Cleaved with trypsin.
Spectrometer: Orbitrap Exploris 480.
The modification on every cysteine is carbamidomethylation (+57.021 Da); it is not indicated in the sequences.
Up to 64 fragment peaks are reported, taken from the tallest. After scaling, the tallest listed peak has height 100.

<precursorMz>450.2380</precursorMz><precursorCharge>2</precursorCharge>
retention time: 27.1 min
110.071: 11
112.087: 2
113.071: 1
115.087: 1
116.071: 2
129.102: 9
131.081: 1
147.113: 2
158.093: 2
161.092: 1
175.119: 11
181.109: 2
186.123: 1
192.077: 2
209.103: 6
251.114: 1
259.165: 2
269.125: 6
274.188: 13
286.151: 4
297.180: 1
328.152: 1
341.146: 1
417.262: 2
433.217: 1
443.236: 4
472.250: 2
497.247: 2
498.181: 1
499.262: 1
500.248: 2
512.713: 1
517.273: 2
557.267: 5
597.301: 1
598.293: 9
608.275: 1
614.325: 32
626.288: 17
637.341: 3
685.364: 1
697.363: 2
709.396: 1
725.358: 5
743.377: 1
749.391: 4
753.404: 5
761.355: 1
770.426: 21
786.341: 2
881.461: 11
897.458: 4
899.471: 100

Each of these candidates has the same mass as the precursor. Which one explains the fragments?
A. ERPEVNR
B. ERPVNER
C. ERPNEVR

C: ERPNEVR. Count of matched b and y ions: 6 for A, 6 for B and 9 for C.

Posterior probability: 0.99
Interpreted peaks: 175.119 is y1; 274.188 is y2; 517.273 is y4; 614.325 is y5; 770.426 is y6; 286.151 is b2; 497.247 is b4; 626.288 is b5; 725.358 is b6; 158.093 is y1-NH3; 499.262 is y4-H2O; 500.248 is y4-NH3; 597.301 is y5-NH3; 753.404 is y6-NH3; 269.125 is b2-NH3; 608.275 is b5-H2O; 598.293 is a5; 697.363 is a6; 899.471 is parent; 341.146 is PNE internal; 112.087 is Imm-R-NH3